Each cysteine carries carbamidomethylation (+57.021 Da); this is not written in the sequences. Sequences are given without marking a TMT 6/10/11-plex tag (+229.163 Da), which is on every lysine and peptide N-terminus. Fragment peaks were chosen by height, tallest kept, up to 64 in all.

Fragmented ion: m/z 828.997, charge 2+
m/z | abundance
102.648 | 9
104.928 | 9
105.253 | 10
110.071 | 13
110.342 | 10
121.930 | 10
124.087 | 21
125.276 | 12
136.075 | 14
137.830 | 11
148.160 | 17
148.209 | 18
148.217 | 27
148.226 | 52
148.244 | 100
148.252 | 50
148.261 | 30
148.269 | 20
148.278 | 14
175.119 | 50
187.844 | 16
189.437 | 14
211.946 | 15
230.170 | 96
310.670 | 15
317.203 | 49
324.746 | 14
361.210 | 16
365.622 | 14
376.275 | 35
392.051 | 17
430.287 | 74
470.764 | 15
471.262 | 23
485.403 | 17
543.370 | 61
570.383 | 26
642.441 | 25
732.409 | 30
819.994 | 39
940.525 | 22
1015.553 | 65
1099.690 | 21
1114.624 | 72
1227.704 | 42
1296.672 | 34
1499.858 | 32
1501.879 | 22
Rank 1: SIIVSGTVLPSAQR
Estimated confidence: high, 90%
Not ruled out: n/a
Calculated monoisotopic mass: 1655.9773 Da
Explained intensity: 42%
Precursor neutral mass: 1655.979 Da
Marked peaks: {"230.170": "tag ion", "430.287": "b2", "1114.624": "y11", "1015.553": "y10", "543.370": "b3", "175.119": "y1", "317.203": "b1", "1227.704": "y12", "819.994": "precursor-H2O++", "642.441": "b4", "1099.690": "b9"}

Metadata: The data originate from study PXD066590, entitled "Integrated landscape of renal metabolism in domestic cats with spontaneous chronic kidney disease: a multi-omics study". The analysed material came from Felis catus. The digestion used trypsin. The measurements were made on Orbitrap Fusion Lumos.